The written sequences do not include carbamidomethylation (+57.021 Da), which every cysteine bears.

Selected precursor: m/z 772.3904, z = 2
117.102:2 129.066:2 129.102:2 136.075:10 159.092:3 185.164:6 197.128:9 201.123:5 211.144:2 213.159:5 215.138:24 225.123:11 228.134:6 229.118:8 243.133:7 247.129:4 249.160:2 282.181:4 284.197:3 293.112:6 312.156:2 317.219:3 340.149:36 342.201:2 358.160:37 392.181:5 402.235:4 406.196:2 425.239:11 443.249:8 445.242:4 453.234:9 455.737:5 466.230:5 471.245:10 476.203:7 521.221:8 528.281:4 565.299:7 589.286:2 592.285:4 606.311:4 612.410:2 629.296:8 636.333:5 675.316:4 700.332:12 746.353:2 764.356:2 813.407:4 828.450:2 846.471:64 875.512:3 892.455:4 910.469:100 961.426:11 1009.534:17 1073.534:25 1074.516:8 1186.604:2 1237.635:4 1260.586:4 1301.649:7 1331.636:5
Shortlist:
1. EIDLYPLAYM[Oxidation]TAK (confidence 0.99)
Modified residues: oxidation on M10 | Formula: C71H110N14O22S | Mass error: +1.5 ppm | Explained intensity: 76% | Protein: Coatomer subunit alpha (SMACR_03535, A0A8S8ZZB5) | Residues: 763-775 | Organism: Sordaria macrospora | Neutral mass: 1542.766 Da
Peak labels: 910.469 is y8, 846.471 is y8-64, 358.160 is b3, 340.149 is b3-18, 1073.534 is y9, 215.138 is a2, 1009.534 is y9-64, 700.332 is y6, 225.123 is b2-18, 471.245 is b4, 136.075 is immonium Y, 453.234 is b4-18, 629.296 is y5, 443.249 is a4, 229.118 is internal ID, 243.133 is b2, 1301.649 is y11, 565.299 is y5-64, 466.230 is y4, 636.333 is y6-64, 201.123 is y2-17, 392.181 is internal DLY, 455.737 is y8^2, 892.455 is y8-18, 813.407 is y7, 402.235 is y4-64, 445.242 is internal YPLA, 282.181 is internal PLA, 211.144 is internal PL, 342.201 is internal IDL, 129.102 is y1-18, 1186.604 is y10

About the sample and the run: The sample under study is from Sordaria macrospora. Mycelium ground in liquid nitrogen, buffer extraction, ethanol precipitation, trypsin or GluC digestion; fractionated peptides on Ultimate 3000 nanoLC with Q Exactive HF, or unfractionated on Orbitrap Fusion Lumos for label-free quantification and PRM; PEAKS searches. Enzyme: trypsin.